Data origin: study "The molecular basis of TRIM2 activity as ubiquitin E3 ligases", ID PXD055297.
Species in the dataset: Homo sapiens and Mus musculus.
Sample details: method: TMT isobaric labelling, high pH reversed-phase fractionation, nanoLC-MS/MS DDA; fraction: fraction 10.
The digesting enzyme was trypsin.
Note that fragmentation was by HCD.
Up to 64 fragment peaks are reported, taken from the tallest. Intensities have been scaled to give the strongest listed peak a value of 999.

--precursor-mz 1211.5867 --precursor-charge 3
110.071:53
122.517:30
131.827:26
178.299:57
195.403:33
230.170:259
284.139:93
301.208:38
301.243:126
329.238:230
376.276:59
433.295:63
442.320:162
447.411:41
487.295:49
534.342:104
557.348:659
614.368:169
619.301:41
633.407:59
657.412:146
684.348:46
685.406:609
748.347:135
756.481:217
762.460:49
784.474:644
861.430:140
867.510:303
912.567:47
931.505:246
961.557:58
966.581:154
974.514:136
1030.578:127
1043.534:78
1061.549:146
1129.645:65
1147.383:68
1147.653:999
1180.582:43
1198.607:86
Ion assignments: 110.071 is imm(H); 230.170 is intact tag; 376.276 is y1+; 433.295 is y2+; 534.342 is y3+; 619.301 is b4+; 633.407 is y4+; 748.347 is b5+; 762.460 is y5+; 861.430 is b6+; 961.557 is y7+; 974.514 is b7+; 1043.534 is b8-H2O+; 1061.549 is b8+; 1180.582 is b9-H2O+; 1198.607 is b9+
Interpretation: [TMT6plex]-C[Carbamidomethyl]TAGEILSHPWVSDDASQENNMQAEVTGK[TMT6plex]
Probability: 90%
Mods: a TMT 6/10/11-plex tag on the N-terminus, carbamidomethylation on C1 and a TMT 6/10/11-plex tag on K29 | Elemental formula: C147[13C]8H244N40[15N]2O54S2 | Precursor error: +2.6 ppm | Backbone bonds with an ion: 12 of 28 | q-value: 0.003 | Organism: Mus musculus